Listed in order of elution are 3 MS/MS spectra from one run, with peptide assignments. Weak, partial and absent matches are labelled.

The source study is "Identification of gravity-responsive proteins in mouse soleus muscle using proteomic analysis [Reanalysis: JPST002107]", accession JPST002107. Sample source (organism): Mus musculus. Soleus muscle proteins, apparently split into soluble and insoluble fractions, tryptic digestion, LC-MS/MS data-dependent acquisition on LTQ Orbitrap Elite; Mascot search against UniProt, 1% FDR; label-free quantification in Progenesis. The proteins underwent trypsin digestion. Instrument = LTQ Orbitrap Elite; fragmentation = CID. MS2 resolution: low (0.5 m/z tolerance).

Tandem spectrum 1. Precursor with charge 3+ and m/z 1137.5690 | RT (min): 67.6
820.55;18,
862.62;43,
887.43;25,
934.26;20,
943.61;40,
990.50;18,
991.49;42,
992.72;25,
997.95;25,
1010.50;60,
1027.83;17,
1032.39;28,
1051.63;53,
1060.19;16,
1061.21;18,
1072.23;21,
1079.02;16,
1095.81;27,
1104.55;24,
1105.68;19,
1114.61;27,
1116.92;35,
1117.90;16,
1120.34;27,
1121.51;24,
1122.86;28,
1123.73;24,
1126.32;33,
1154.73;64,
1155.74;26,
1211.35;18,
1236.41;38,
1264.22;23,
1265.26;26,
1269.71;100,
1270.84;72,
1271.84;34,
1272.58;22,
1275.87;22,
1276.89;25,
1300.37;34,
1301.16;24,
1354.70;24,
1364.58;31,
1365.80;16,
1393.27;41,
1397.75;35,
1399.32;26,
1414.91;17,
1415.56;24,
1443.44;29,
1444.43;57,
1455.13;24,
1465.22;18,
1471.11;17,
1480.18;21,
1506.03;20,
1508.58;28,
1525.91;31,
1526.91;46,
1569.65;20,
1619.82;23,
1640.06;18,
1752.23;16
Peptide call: ASTHETWAYGK[Carbamidomethyl]EQILLQKDYESASLTEVR
Conf.: long shot, 20%
Not ruled out: ASTH[Carbamidomethyl]ETWAYGKEQILLQKDYESASLTEVR (long shot, 15%); [Carbamidomethyl]-ASTHETWAYGKEQILLQKDYESASLTEVR (long shot, 10%); ASTHE[Carbamidomethyl]TWAYGKEQILLQKDYESASLTEVR (long shot, 10%)
The site of the modification is ambiguous.
Marked peaks for the first candidate: 1269.71 [y11] | 1270.84 [y11 13C] | 1154.73 [y10] | 1051.63 [y26+++] | 862.62 [y8] | 991.49 [y9] | 943.61 [b16++] | 1397.75 [y12 or b24++] | 1525.91 [y13] | 1443.44 [y24++] | 1120.34 [b19-H2O++] | 1155.74 [y10 13C] | 1104.55 [b10] | 1264.22 [y21++] | 1569.65 [b27++] | 1105.68 [b10 13C]

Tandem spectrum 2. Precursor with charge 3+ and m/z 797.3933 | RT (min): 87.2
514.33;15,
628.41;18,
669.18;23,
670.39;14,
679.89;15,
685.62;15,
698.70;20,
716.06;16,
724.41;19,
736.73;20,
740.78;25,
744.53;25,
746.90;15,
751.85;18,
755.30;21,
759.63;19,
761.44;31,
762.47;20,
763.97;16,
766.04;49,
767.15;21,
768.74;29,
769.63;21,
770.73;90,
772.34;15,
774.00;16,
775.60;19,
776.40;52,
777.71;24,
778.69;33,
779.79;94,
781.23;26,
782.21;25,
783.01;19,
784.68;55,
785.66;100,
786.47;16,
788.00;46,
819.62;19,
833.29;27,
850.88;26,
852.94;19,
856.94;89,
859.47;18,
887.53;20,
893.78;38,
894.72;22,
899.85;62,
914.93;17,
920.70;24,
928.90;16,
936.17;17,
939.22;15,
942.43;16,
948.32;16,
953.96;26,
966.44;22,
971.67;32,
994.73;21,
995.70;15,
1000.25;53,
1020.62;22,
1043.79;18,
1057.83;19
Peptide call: [Carbamidomethyl]-ENKNLQEEISDLTEQLGSTGK
Conf.: long shot, 30%
Marked peaks: 1000.25 [b17++] | 971.67 [b16++] | 850.88 [b14++] | 819.62 [y8] | 1043.79 [b18++] | 914.93 [b15++]

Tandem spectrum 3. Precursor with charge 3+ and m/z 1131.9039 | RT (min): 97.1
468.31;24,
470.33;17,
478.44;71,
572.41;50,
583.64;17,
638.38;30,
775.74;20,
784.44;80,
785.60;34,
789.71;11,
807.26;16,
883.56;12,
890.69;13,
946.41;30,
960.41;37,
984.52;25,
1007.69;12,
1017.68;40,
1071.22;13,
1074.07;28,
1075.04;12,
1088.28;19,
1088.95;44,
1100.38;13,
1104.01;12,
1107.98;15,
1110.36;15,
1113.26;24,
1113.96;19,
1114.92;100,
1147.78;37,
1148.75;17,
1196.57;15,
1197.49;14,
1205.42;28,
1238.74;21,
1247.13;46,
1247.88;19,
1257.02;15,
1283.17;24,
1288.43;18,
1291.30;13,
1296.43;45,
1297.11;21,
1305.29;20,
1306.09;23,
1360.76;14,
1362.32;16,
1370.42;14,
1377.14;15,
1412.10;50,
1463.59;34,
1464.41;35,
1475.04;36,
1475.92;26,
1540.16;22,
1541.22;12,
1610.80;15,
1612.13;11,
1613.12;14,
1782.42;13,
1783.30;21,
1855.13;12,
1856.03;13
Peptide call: RVPDGLPSALEQLYLEHNNVYTVPDSYFR at M+1
Conf.: likely, 75%
Not ruled out: RVPDGLPSALEQLYLEHN[Deamidated]NVYTVPDSYFR (long shot, 5%)
Either deamidation, or the instrument picked a heavier isotope.
Marked peaks for the first candidate: 1114.92 [b20-H2O++] | 784.44 [y6] | 572.41 [y4] | 1296.43 [b23-H2O++] | 960.41 [b17++] | 1147.78 [y9] | 1475.04 [y12] | 1463.59 [y25++] | 785.60 [y6 13C] | 638.38 [b6] | 1205.42 [b21++] | 1475.92 [y12 13C] | 984.52 [y8] | 468.31 [b4] | 1305.29 [b23++] | 1148.75 [y9 13C] | 1360.76 [y11] | 883.56 [y7]